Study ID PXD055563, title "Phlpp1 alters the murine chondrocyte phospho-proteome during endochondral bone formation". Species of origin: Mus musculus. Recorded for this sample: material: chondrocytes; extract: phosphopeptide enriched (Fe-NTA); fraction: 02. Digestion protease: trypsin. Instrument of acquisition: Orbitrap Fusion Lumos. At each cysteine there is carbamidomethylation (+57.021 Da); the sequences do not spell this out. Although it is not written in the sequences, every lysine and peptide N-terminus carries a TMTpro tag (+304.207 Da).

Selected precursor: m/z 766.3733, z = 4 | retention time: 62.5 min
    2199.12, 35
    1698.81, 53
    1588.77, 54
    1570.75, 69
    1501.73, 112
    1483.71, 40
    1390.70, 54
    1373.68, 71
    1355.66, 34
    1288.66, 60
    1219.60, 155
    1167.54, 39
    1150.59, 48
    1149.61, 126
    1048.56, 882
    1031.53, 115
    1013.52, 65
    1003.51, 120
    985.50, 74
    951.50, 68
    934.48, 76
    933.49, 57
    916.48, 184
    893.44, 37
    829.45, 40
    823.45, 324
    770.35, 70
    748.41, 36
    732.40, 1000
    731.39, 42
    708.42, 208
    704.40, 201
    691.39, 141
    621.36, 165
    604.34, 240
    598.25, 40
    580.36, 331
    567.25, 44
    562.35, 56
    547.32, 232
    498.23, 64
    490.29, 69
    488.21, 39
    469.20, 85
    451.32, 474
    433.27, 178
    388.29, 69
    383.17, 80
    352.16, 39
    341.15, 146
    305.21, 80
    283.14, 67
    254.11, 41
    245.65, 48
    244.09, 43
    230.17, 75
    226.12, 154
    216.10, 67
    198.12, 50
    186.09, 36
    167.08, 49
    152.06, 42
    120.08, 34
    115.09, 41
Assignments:
451.32 y(1) +K
580.36 y(2) +E
708.42 y(3) +Q
823.45 y(4) +D
951.50 y(5) +Q
1048.56 y(6) +P
1149.61 y(7) +T
433.27 b(1) +Q
490.29 b(2) +G
547.32 b(3) +G
604.34 b(4) +G
732.40 b(5) +Q
829.45 b(6) +P
916.48 b(7) +S
1003.51 b(8) +S
1150.59 b(9) +F
562.35 y(2)-18
691.39 y(3)-17
933.49 y(5)-18
934.48 y(5)-17
1031.53 y(6)-17
985.50 b(8)-18
1219.60 b(10)-98
1373.68 b(12)-98
1501.73 b(13)-98
1588.77 b(14)-98
704.40 a(5)
186.09 internal GQ
198.12 internal QP-28
216.10 internal QS
226.12 internal QP
244.09 internal QD
283.14 internal GQP
341.15 internal PQD
469.20 internal PQDQ
498.23 internal PGQSQ
598.25 internal PQDQE
120.08 imm F
305.21 cleaved tag
Proposed peptide: QGGGQPSSFS(ph)PGQSQVTPQDQEK
Est. probability: 98%
Share of listed intensity explained: 83%; Cleavages seen: 16 of 22; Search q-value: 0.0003; Source protein: Cleavage stimulation factor subunit 2 tau variant (Cstf2t, Q8C7E9); Position in protein: 570-592; Organism: Mus musculus; Residues whose order the peaks leave open: S10-V16